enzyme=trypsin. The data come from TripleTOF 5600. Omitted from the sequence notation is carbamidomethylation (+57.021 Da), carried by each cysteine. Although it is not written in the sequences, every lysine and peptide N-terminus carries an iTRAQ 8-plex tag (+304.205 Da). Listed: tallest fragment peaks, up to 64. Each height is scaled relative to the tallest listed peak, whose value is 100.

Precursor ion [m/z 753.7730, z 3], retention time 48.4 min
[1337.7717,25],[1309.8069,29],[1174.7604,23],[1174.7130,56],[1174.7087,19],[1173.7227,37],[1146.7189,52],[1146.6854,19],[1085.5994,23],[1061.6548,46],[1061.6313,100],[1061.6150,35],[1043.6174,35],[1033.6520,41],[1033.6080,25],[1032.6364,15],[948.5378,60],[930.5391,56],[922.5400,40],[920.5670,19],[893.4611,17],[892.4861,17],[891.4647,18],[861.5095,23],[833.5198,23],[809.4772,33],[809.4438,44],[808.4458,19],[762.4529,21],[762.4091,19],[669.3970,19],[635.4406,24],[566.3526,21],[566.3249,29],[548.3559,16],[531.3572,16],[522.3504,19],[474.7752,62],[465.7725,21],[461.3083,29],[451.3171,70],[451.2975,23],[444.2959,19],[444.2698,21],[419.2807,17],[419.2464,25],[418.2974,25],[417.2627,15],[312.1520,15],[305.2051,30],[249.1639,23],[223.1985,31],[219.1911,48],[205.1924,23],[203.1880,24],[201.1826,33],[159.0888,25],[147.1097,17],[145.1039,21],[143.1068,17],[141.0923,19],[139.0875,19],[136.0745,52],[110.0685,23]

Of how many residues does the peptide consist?
14 amino acid residues.

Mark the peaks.
451.3171,y(1)+ +K
566.3526,y(2)+ +D
809.4438,y(4)+ +GW
922.5400,y(5)+ +I
1085.5994,y(6)+ +Y
461.3083,b(1)+ +R
762.4529,b(4)+ +PFG
861.5095,b(5)+ +V
474.7752,b(6)++ +S
1061.6313,b(7)+ +L
1174.7130,b(8)+ +L
1337.7717,b(9)+ +Y
669.3970,b(9)++
930.5391,b(6)-H2O+
465.7725,b(6)-H2O++
1043.6174,b(7)-H2O+
1146.7189,a(8)+
136.0745,Y immonium
159.0888,W immonium

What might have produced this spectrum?
RPFGVSLLYIGWDK [0.99]

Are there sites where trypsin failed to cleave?
No site was missed.